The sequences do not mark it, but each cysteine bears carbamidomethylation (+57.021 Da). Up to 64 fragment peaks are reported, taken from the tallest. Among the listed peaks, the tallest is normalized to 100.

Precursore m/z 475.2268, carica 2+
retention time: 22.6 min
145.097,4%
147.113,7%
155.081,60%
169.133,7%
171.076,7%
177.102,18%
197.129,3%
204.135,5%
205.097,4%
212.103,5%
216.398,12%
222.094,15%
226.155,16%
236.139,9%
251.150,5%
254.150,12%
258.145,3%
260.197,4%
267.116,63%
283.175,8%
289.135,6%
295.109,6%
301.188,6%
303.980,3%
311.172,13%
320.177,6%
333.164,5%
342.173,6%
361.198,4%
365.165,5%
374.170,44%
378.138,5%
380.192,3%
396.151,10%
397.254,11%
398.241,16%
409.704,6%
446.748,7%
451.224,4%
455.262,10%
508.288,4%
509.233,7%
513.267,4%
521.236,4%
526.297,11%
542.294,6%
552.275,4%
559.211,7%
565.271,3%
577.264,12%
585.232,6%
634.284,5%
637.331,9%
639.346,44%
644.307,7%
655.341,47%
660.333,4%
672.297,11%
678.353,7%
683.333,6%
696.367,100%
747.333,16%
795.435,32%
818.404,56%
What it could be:
#1 MYEEHLK (99%)
Chemical formula: C42H64N10O13S | Calculated monoisotopic mass: 948.4375 Da | Bond coverage: 6 of 6 | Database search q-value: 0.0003 | Protein: Enhancer of rudimentary homolog (ERH, Q3SZC0) | Organism: Bos taurus | Order not shown by the fragments: none
Fragment ions: [(267.116, "a2"), (818.404, "y6"), (655.341, "y5"), (397.254, "y3"), (526.297, "y4"), (396.151, "EEH internal"), (637.331, "y5-H2O"), (509.233, "EEHL internal"), (147.113, "y1"), (559.211, "YEEH internal"), (295.109, "b2"), (409.704, "y6^2"), (378.138, "EEH-H2O internal"), (508.288, "y4-H2O"), (260.197, "y2"), (380.192, "EHL internal")]
Probably co-isolated: GPVGPSGPPGK, charge 2, m/z 475.26; its peaks: b2 155.081, y2 204.135, b3 254.150, y3 301.188, b4 311.172, y4 398.241, y5 455.262, y6 542.294, b7 552.275, y7 639.346, y8 696.367, y9 795.435

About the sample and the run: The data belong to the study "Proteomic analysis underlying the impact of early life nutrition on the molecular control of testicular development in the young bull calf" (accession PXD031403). Organism of origin: Bos taurus. Sample details: material: testes parenchyma. The peptides come from proteins digested with trypsin. Setup: Q Exactive, HCD.